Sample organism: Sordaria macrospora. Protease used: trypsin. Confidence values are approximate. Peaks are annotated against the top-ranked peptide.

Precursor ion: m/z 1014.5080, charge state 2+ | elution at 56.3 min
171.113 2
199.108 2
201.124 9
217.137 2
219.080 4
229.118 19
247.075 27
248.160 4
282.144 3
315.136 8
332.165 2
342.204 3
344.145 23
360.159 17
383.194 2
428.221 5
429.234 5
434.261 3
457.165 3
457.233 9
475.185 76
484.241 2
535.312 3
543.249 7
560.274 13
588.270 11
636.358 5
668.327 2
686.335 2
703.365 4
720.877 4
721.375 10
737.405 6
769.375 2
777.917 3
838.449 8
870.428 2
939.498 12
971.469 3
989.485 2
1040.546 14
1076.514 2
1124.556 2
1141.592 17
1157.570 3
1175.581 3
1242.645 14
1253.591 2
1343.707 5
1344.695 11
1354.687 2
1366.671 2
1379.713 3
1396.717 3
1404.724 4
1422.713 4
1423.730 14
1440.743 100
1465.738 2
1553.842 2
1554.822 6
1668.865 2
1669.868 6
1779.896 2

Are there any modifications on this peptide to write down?
No.

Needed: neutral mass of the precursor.
2027.001 Da, the result of (m/z minus 1.00728) times 2.

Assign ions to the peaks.
171.11 → internal PT-CO
199.11 → internal PT
201.12 → internal VT
219.08 → a_2
229.12 → internal DI
247.08 → b_2
248.16 → y_2
332.17 → a_3
342.20 → internal IDL
344.15 → internal DID
360.16 → b_3
434.26 → y_4
475.19 → b_4
535.31 → y_5
560.27 → a_5
588.27 → b_5
636.36 → y_6
720.88 → y_14++
737.41 → y_7
838.45 → y_8
939.50 → y_9
1040.55 → y_10
1124.56 → y_11-NH3
1141.59 → y_11
1242.65 → y_12
1343.71 → y_13
1423.73 → y_14-NH3
1440.74 → y_14
1553.84 → y_15
1668.87 → y_16

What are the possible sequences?
MDIDLPTTTTTTTTTSVTK (confidence 99%)